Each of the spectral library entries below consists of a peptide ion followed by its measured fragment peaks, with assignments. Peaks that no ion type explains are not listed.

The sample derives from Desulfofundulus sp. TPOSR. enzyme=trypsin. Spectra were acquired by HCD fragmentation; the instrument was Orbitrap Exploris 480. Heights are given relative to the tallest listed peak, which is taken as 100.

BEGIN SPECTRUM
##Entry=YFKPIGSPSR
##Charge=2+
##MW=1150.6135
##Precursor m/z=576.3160
#M/Z	RelativeIntensity (%)	assignment
120.081	3	immonium F
136.076	7	immonium Y
171.113	3	internal IG
175.120	2	y1
276.172	8	internal FK
283.145	17	a2
311.139	4	b2
342.179	2	y3-NH3
355.197	1	internal PIGS
357.202	5	y7^2
412.246	2	y8-H2O^2
412.736	2	y8-NH3^2
421.249	17	y8^2
446.240	1	y4
494.783	2	y9^2
503.259	7	y5
616.344	4	y6
695.385	2	y7-H2O
696.373	2	y7-NH3
713.396	100	y7
841.492	9	y8
988.561	1	y9
END SPECTRUM
Assignment confidence: very high, 99%

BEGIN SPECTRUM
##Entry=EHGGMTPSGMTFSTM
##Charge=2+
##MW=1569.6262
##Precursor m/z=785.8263
#M/Z	RelativeIntensity (%)	assignment
104.053	36	immonium M
110.072	19	immonium H
120.081	100	immonium F
150.059	54	y1
161.092	12	internal ST-CO
189.089	31	internal ST
221.130	12	internal TF-CO
233.097	16	y2-H2O
249.098	16	b2-H2O
249.126	11	internal TF
251.107	91	y2
267.111	22	b2
320.129	15	y3-H2O
338.140	14	y3
418.673	13	b9-H2O^2
474.205	12	internal PSGMT
512.196	32	b5
534.715	64	b11-H2O^2
543.726	25	b11^2
585.249	13	a6
595.234	38	b6-H2O
608.255	11	b12-H2O^2
613.240	74	b6
797.342	13	b8
836.346	14	b9-H2O
854.345	44	b9
958.411	22	y9
967.392	27	b10-H2O
985.388	75	b10
1068.429	63	b11-H2O
1086.417	47	b11
1215.504	15	b12-H2O
1233.515	28	b12
1302.552	24	b13-H2O
1320.556	14	b13
1321.550	16	b13 13C
END SPECTRUM
Assignment confidence: very high, 99%